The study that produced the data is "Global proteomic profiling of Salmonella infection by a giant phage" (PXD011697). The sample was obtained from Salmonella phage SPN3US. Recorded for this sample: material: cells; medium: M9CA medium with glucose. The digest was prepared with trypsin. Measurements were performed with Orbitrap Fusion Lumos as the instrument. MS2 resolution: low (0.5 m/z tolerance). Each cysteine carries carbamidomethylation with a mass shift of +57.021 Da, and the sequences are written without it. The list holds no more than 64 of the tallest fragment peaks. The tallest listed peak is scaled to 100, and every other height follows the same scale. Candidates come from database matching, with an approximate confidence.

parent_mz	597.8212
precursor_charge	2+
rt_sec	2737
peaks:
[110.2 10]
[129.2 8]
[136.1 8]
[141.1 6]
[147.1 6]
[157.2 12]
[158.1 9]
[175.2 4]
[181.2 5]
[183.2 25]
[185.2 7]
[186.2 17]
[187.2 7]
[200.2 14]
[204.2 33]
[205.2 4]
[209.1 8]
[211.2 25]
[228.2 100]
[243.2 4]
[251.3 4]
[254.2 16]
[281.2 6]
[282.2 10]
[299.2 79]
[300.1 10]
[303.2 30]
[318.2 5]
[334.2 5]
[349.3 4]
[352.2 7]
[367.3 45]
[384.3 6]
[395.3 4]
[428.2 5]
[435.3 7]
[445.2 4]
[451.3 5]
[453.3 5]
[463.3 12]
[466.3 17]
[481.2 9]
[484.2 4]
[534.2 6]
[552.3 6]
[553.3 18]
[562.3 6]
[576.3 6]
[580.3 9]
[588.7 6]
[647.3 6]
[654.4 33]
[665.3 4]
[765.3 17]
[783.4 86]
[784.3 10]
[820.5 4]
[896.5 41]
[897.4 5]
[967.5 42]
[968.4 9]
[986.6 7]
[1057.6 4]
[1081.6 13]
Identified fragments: 147.1 [y1]; 204.2 [y2]; 303.2 [y3]; 466.3 [y4]; 553.3 [y5]; 654.4 [y6]; 783.4 [y7]; 896.5 [y8]; 967.5 [y9]; 1081.6 [y10]; 228.2 [b2]; 299.2 [b3]; 129.2 [y1-H2O]; 186.2 [y2-H2O]; 765.3 [y7-H2O]; 211.2 [b2-NH3]; 281.2 [b3-H2O]; 282.2 [b3-NH3]; 395.3 [b4-NH3]; 200.2 [a2]; 384.3 [a4]; 136.1 [imm. Y]; 784.3 [y7 M+1]; 897.4 [y8 M+1]; 968.4 [y9 M+1]
Peptide call: LNAIETSYVGK (confidence 99%)
Modified residues: none
Formula: C53H87N13O18
Precursor mass error: -1.1 ppm
Precursor neutral mass: 1193.628 Da
Residues the ladder does not order: none